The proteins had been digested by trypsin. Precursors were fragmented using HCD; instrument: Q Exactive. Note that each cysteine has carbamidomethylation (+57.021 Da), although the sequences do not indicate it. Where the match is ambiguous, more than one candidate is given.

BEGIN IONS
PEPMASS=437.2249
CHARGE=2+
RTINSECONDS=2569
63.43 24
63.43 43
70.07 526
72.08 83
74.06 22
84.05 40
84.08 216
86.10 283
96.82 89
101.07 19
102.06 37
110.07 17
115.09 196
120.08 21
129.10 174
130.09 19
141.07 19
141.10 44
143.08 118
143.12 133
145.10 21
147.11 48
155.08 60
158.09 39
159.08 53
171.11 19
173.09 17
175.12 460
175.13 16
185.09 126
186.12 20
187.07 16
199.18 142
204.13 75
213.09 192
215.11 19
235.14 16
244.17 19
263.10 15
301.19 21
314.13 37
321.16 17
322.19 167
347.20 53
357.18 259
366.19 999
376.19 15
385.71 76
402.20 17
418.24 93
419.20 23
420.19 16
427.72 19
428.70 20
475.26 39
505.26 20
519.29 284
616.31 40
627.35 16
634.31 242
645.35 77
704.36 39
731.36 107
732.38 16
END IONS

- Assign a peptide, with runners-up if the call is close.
  AAPDTATAR (confidence 99%)

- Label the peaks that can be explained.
  70.07 is immonium P, 74.06 is immonium T, 115.09 is a2, 143.08 is b2, 145.10 is internal TA-CO, 155.08 is internal TA-H2O, 158.09 is y1-NH3, 173.09 is internal TA, 175.12 is y1, 185.09 is internal PD-CO, 213.09 is internal PD, 314.13 is internal PDT, 347.20 is y3, 357.18 is y7-H2O²⁺, 366.19 is y7²⁺, 418.24 is y4, 519.29 is y5, 616.31 is y6-H2O, 634.31 is y6, 731.36 is y7

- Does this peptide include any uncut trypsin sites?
  None.

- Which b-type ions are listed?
  b2.